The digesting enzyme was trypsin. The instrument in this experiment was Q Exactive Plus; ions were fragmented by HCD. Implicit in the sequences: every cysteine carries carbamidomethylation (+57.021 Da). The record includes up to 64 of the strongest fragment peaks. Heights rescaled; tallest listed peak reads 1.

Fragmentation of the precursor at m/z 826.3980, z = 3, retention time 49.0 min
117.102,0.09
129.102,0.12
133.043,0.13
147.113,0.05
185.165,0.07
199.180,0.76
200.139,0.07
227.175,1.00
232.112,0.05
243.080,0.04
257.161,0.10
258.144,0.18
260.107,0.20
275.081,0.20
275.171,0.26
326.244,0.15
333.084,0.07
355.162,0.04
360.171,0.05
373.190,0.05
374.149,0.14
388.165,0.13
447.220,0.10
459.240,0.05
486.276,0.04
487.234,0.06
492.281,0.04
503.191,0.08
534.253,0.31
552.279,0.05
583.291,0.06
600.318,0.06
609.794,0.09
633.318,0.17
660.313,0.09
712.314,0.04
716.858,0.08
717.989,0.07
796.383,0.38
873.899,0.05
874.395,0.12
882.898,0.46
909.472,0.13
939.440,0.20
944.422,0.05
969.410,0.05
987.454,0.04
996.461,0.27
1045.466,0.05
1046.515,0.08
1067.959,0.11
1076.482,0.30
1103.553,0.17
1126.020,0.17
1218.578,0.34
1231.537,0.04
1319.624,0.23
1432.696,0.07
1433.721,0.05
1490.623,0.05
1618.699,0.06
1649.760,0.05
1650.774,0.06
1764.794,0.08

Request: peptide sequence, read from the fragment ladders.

The neutral mass of the precursor (m/z 826.3980, 3+) is 2476.172 Da.

y series, reading in from the C-terminus, initial value water plus a proton (19.018):
y1 147.113: +128.095 = K
y2 275.171: +128.058 = Q
y4 447.220: +172.049 = a gap, perhaps D + G
y5 534.253: +87.033 = S
y6 633.318: +99.065 = V
y7 796.383: +163.065 = Y
y8 909.472: +113.089 = L/I
y10 1103.553: +194.081 = a gap, perhaps G + H
y11 1218.578: +115.025 = possibly D
y12 1319.624: +101.046 = T
y13 1432.696: +113.072 = L/I
y15 1649.760: +217.064 = a gap, perhaps C(+57.02) + G
y16 1764.794: +115.034 = D
End of the y ladder to MH+: 712.39 = a gap of unknown composition

b fragments, read from the N-terminus, starting with one proton (1.007):
b2 227.175: +226.168 = possibly L/I + L/I
b3 326.244: +99.069 = V
b4 486.276: +160.032 = C(+57.02)
b5 600.318: +114.042 = N

Across the two ladders, b 600.318 to the complement of y 1764.794: 113.07 = L/I

Sequence with mass gaps: {226.168}VCNLD{217.064}LT{115.025}{194.081}LYVS{172.049}QK. Mass does not tell L from I, so L stands for either.

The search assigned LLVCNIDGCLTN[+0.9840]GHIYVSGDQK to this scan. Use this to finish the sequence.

226.168 = LL (calculated 226.168)
217.064 = GC[+57.0215] (calculated 217.052)
115.025 = N[+0.9840] (calculated 115.027)
194.081 = GH (calculated 194.080)
172.049 = GD (calculated 172.048)
Total: 2476.173 Da calculated, 2476.172 Da from the precursor.

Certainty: 99%
Peaks accounted for: 147.113 -> y1+, 275.171 -> y2+, 447.220 -> y4+, 534.253 -> y5+, 633.318 -> y6+, 796.383 -> y7+, 909.472 -> y8+, 1103.553 -> y10+, 552.279 -> y10++, 1218.578 -> y11+, 609.794 -> y11++, 1319.624 -> y12+, 660.313 -> y12++, 1432.696 -> y13+, 716.858 -> y13++, 1649.760 -> y15+, 1764.794 -> y16+, 882.898 -> y16++, 939.440 -> y17++, 996.461 -> y18++, 1076.482 -> y19++, 717.989 -> y19+++, 1126.020 -> y20++, 227.175 -> b2+, 326.244 -> b3+, 486.276 -> b4+, 600.318 -> b5+, 129.102 -> y1-H2O+, 257.161 -> y2-H2O+, 258.144 -> y2-NH3+, 873.899 -> y16-H2O++, 987.454 -> y18-H2O++, 1067.959 -> y19-NH3++, 583.291 -> b5-NH3+, 199.180 -> a2+, 232.112 -> internal-VC-CO, 260.107 -> internal-VC, 275.081 -> internal-CN, 333.084 -> internal-DGC, 373.190 -> internal-LVC, 374.149 -> internal-VCN, 388.165 -> internal-CNI, 487.234 -> internal-LVCN, 503.191 -> internal-CNID, 133.043 -> C(cam) immonium, 1650.774 -> y15+ 13C